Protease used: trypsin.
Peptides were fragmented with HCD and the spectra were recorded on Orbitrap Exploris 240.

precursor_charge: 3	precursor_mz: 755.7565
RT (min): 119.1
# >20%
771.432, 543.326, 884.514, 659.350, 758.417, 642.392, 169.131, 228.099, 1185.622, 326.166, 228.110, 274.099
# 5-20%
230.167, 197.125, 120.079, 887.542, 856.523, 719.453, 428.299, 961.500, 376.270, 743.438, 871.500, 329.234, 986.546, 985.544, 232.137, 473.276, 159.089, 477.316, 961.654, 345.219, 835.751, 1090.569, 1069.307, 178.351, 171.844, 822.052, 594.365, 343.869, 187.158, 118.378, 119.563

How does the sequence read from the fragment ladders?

The neutral mass is 2264.248 Da for the 3+ precursor at m/z 755.7565.

y ladder as read from the C-terminus, with water plus a proton (19.018) as the base:
y2 232.137: +213.119 = a gap, perhaps G + R, or N + V
y3 345.219: +113.082 = L/I
y4 473.276: +128.057 = Q
y5 659.350: +186.074 = W
y6 758.417: +99.067 = V
y7 871.500: +113.083 = L/I
y8 985.544: +114.044 = N
y10 1185.622: +200.078 = a gap, perhaps A + E
Last y ion to whole peptide (MH+): 1079.63 = a stretch of undetermined residues

Beginning at a proton (1.007), read the b ions from the N-terminus:
b1 329.234: +328.227 = V with the terminal +229.16
b2 428.299: +99.065 = V
b3 543.326: +115.027 = a gap consistent with D
b4 642.392: +99.066 = V
b5 771.432: +129.040 = E
b6 884.514: +113.082 = L/I

Joining the ladders at b 884.514 and y 1185.622: 196.13 = a gap, perhaps P + V

That gives [TMT6plex]-VV(115.027 Da)VEL(196.13 Da)(200.078 Da)NLVWQL(213.119 Da); these steps do not settle the rest. I and L are not distinguished.

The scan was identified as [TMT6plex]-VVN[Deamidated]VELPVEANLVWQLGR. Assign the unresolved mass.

N[Deamidated] accounts for the 115.027 gap (calc. 115.027).
PV accounts for the 196.13 gap (calc. 196.121).
EA accounts for the 200.078 gap (calc. 200.080).
GR accounts for the 213.119 gap (calc. 213.123).
Its calculated mass is 2264.273 Da, and the precursor gives 2264.248.

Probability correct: 99%
Peaks accounted for:
232.137  y2
345.219  y3
473.276  y4
659.350  y5
758.417  y6
871.500  y7
985.544  y8
1185.622  y10
329.234  b1
428.299  b2
543.326  b3
642.392  b4
771.432  b5
884.514  b6
743.438  a5
856.523  a6
169.131  int(PV-CO)
197.125  int(PV)
326.166  int(PVE)
159.089  immonium W
230.167  whole tag
986.546  y8 M+1